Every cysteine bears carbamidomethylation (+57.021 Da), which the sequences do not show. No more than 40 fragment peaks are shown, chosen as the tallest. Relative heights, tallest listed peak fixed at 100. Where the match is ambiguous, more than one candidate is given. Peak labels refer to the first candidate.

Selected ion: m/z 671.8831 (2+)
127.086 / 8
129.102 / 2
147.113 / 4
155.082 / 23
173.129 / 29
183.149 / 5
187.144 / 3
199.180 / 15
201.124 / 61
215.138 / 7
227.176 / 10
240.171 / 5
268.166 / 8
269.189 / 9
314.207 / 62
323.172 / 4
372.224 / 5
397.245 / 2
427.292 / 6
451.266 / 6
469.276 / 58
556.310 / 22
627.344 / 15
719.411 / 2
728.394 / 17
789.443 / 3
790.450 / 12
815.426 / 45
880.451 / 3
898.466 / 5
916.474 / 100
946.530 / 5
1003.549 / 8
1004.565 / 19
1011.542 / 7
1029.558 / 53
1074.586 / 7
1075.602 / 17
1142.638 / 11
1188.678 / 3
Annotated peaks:
- 127.09: int PG-CO
- 129.10: y1-H2O
- 147.11: y1
- 155.08: int PG
- 173.13: a2
- 187.14: int IT-CO
- 199.18: int LI-CO
- 201.12: b2
- 215.14: int IT
- 227.18: int LI
- 314.21: b3
- 323.17: int PGPA
- 372.22: y4
- 427.29: b4
- 469.28: y5
- 556.31: y6
- 627.34: y7
- 728.39: y8
- 815.43: y9
- 898.47: y10-H2O
- 916.47: y10
- 1011.54: y11-H2O
- 1029.56: y11
- 1142.64: y12
Likeliest peptide: SLIITSTASPGPAK [firm]
Chemical formula: C59H103N15O20; Calculated monoisotopic mass: 1341.7504 Da; Precursor error: +0.9 ppm; Bond coverage: 10 of 13; Source protein: Beta-glucosidase cel3A (SMACR_05638, A0A8S8ZIP8); Taxon: Sordaria macrospora; Specificity: one end was not made by the enzyme

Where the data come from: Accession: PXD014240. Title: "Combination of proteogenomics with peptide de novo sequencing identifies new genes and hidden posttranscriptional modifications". The sample under study is from Sordaria macrospora. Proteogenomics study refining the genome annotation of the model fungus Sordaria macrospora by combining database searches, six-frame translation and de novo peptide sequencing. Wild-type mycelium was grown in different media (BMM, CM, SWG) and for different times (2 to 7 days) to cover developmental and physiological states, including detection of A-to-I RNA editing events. The protease used was trypsin.